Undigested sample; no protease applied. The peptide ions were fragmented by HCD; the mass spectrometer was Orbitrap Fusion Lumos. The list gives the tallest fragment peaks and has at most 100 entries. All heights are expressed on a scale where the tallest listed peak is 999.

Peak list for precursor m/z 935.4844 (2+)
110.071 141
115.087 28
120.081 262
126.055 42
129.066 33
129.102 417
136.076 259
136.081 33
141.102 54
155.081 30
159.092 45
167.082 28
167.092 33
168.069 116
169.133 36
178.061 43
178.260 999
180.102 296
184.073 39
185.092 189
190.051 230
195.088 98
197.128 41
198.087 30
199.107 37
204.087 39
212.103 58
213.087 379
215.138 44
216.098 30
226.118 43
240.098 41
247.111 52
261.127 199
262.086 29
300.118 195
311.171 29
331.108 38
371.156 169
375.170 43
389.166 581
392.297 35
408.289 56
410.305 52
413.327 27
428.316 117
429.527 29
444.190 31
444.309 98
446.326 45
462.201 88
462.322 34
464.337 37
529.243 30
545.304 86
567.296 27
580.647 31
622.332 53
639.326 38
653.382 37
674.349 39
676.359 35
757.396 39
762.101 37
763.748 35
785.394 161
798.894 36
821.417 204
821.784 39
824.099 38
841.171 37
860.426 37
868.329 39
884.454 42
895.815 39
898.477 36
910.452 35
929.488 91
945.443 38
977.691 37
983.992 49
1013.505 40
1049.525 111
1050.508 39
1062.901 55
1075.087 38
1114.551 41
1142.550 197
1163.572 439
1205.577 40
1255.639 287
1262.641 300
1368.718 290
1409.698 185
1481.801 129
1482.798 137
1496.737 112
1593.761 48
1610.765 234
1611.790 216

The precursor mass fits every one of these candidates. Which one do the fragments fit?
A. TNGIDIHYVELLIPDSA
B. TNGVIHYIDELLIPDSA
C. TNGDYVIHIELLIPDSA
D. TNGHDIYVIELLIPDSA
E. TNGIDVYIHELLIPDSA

The peptide is TNGVIHYIDELLIPDSA (B).

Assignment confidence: 99%
Labelled peaks:
* 389.17 = y4
* 216.10 = b2
* 622.33 = b6
* 785.39 = b7
* 898.48 = b8
* 1013.51 = b9
* 1142.55 = b10
* 1255.64 = b11
* 1368.72 = b12
* 1481.80 = b13
* 371.16 = y4-18
* 198.09 = b2-18
* 757.40 = a7
* 1114.55 = a10
* 300.12 = PDS internal
* 529.24 = HYID internal
* 110.07 = imm. H
* 136.08 = imm. Y
* 1482.80 = b13 isotope
Probable second peptide in the scan: IM[Oxidation]NSFVNDIFERIAGE (2+), giving b2 261.13, b3 375.17, b4 462.20, y5 545.30, y6 674.35, y7 821.42, y9 1049.53, y10 1163.57, y11 1262.64, y12 1409.70, y13 1496.74